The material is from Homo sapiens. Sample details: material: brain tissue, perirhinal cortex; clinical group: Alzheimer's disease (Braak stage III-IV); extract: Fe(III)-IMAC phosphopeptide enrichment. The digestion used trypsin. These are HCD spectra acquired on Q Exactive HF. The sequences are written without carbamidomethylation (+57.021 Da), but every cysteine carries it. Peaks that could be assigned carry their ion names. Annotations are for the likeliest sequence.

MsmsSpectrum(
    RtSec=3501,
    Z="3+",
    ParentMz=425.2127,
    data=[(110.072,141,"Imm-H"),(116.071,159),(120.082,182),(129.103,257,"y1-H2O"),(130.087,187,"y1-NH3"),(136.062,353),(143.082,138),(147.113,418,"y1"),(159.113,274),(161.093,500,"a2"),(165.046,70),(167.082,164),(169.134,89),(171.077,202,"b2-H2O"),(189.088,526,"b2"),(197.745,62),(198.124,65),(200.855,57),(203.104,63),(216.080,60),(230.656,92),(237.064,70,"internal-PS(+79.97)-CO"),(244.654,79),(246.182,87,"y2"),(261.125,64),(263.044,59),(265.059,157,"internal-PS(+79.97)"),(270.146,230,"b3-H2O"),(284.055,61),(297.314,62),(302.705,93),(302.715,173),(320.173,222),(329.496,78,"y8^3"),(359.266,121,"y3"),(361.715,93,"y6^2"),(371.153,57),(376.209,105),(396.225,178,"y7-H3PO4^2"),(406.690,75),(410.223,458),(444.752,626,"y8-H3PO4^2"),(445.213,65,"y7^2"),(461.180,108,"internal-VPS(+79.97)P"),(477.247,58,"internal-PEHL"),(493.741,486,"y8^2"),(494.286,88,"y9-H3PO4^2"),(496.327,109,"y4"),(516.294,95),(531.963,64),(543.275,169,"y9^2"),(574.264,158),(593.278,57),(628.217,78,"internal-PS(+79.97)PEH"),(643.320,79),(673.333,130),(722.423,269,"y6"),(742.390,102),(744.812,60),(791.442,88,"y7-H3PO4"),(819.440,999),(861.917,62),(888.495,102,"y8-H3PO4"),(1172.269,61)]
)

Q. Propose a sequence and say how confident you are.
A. TSVPS(+79.97)PEHLVK, 99%